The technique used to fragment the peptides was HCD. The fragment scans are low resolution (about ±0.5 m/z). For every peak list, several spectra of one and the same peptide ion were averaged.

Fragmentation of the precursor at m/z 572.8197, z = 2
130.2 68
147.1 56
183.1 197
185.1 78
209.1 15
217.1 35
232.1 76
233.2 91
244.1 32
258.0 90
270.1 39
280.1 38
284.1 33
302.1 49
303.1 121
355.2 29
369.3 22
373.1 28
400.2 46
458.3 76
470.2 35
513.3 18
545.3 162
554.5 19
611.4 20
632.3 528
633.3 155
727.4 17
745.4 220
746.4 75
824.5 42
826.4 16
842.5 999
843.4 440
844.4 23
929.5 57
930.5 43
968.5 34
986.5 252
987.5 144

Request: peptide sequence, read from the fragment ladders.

With m/z 572.8197 and charge 2+, the precursor has a neutral mass of 1143.625 Da.

y series | from C-terminus | start H2O + H+ (19.018):
y2 232.1: +213.1 = possibly G + R, or N + V
y4 458.3: +226.2 = possibly E + P, or L/I + L/I
y5 545.3: +87.0 = S
y6 632.3: +87.0 = S
y7 745.4: +113.1 = L/I
y8 842.5: +97.1 = P
y9 929.5: +87.0 = S
y10 986.5: +57.0 = G
Intact peptide (MH+) less the final y ion: 158.1 = possibly A + S, or G + T

b ions, from the N-terminus, starting at a proton (1.007):
b(n) 303.1: +302.1 = a gap of unknown composition
b(n) 400.2: +97.1 = P
b(n) 513.3: +113.1 = L/I

Result: (158.1 Da)GSPLSS(226.2 Da)(213.1 Da), incomplete where a mass is shown. L is written for L/I.

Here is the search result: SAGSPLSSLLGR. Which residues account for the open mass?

The gap of 158.1 is SA, calculated 158.069.
The gap of 226.2 is LL, calculated 226.168.
The gap of 213.1 is GR, calculated 213.123.
The whole peptide comes to 1143.625 Da, against 1143.625 measured.

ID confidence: firm
Annotated peaks:
y2: 232.1
b4: 303.1
b5: 400.2
y4: 458.3
b6: 513.3
y5: 545.3
y6: 632.3
y6 13C: 633.3
y7-H2O: 727.4
y7: 745.4
y7 13C: 746.4
y8-H2O: 824.5
y8: 842.5
y8 13C: 843.4
y9: 929.5
y9 13C: 930.5
y10-H2O: 968.5
y10: 986.5
y10 13C: 987.5